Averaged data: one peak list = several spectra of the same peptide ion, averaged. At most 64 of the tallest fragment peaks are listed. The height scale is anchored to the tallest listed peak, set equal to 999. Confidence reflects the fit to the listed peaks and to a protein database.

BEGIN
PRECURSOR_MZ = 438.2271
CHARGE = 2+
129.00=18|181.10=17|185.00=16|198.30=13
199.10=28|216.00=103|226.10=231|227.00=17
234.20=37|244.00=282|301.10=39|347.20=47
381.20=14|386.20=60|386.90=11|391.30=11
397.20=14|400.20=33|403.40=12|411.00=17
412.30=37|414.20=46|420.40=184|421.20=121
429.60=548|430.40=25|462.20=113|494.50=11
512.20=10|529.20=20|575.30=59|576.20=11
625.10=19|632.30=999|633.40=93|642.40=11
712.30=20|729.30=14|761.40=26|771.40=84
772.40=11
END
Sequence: NEGLDLSK
Chance of being right: 0.99
Lower-ranked matches: none
Formula: C36H62N10O15 | Explained intensity: 78% | Cleavages seen: 7 of 7 | Protein match: Iron-sulfur cluster biogenesis chaperone, mitochondrial (ssc1, P22774) | Protein positions: 290-297 | Taxon: Schizosaccharomyces pombe | Residues the ladder does not order: none
Peak assignments: {"a2": 216.00, "b2-H2O": 226.10, "y2": 234.20, "b2": 244.00, "b3": 301.10, "y3": 347.20, "a4": 386.20, "b4": 414.20, "precursor-H2O²⁺": 429.60, "y4": 462.20, "b5": 529.20, "y5": 575.30, "y5+i": 576.20, "y6": 632.30, "y6+i": 633.40, "b7": 729.30, "y7": 761.40}

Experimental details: The material is from Schizosaccharomyces pombe. Frag. method: CID. Low-resolution MS/MS; allow 0.5 m/z on fragment masses.